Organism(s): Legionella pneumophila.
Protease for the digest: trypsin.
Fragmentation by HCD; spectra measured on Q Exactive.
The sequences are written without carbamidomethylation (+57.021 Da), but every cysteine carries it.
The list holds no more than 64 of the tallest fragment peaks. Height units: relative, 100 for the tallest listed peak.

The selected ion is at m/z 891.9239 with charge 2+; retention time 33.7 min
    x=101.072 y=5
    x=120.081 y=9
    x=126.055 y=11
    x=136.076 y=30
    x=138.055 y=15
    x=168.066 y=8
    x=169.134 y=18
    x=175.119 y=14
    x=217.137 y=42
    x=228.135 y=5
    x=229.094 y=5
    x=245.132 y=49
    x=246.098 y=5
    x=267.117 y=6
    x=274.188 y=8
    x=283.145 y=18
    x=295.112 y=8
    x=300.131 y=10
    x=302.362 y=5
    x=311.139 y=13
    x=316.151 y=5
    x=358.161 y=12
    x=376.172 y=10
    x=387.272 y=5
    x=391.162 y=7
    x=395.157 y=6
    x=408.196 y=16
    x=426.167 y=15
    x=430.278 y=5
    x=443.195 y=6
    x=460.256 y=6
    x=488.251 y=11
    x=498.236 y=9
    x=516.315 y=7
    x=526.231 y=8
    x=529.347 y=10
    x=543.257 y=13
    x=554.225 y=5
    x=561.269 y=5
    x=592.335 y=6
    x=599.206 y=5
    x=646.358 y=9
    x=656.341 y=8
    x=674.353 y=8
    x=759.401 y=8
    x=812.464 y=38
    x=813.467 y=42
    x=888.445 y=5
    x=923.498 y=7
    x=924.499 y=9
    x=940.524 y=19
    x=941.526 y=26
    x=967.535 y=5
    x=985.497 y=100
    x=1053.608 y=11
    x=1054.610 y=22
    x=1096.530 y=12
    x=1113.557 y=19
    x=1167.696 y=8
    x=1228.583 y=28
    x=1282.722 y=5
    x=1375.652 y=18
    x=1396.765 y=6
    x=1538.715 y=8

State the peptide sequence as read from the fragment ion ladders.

Given a precursor m/z of 891.9239 and a charge of 2+, the neutral mass equals 1781.833 Da.

y ladder (C-terminus first), start = water + proton (19.018):
y1 175.119: +156.101 = R
y2 274.188: +99.069 = V
y3 387.272: +113.084 = L/I
y4 516.315: +129.043 = E
y6 759.401: +243.086 = a gap (could be D + Q, or E + N, or G + W, in either order)
y7 888.445: +129.044 = E
y8 985.497: +97.052 = P
y9 1113.557: +128.060 = Q
y10 1228.583: +115.026 = D
y11 1375.652: +147.069 = F
y12 1538.715: +163.063 = Y
Whole peptide (MH+) minus the last y ion: 244.13 = a gap (could be F + P, or L/I + M, in either order)

Stepping through the b ions from the N-terminus, beginning from a proton (1.007):
b2 245.132: +244.125 = a gap (could be F + P, or L/I + M, in either order)
b3 408.196: +163.064 = Y

These singly charged ions give only part of the sequence: {244.125}YFDQPE{243.086}ELVR. Read L as L or I.

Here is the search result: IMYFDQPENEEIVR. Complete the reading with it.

244.125 Da is IM, whose residues add up to 244.125.
243.086 Da is NE, whose residues add up to 243.086.
Calculated mass 1781.829 Da; observed 1781.833 Da.

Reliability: 0.99
Identified fragments: 175.119 y_1, 274.188 y_2, 387.272 y_3, 516.315 y_4, 759.401 y_6, 888.445 y_7, 985.497 y_8, 1113.557 y_9, 1228.583 y_10, 1375.652 y_11, 1538.715 y_12, 245.132 b_2, 408.196 b_3, 1096.530 y_9-NH3, 217.137 a_2, 267.117 MY-CO internal, 283.145 YF-CO internal, 295.112 MY internal, 311.139 YF internal, 391.162 FDQ internal, 426.167 YFD internal, 554.225 YFDQ internal, 101.072 imm(Q), 120.081 imm(F), 136.076 imm(Y)